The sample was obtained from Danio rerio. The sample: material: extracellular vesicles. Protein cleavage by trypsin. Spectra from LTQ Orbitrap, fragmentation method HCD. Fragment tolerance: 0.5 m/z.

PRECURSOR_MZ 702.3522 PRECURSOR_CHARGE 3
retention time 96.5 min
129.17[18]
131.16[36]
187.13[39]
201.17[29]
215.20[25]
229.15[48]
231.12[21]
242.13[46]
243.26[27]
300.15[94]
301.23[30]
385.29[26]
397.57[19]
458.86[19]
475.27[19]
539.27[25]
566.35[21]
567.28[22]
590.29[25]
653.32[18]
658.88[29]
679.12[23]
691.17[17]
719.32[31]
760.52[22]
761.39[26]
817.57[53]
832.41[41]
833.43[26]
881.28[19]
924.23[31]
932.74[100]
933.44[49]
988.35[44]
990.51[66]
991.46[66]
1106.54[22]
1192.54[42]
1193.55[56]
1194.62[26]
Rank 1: IQTELDNVSC(+57.02)LLEDAEKK - 0.90
Mass error: -0.5 ppm
Cleavages seen: 7 of 17
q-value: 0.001
Source protein: Myosin-10 isoform X1 (myh10, A0A8M3BA62)
Location: 1326-1343
Protein's organism: Danio rerio
Order taken from the database: I1-Q2, T3-E4, L5-V8, S9-L11, A15-K18
Assigned peaks:
ion	m/z
y16(2+)	932.74
y14(2+)	817.57
b2	242.13
y10	1192.54
y7	832.41
y6	719.32
y7+i	833.43
y5	590.29
b5-H2O	567.28
y4	475.27
y1-H2O or y2-H2O(2+)	129.17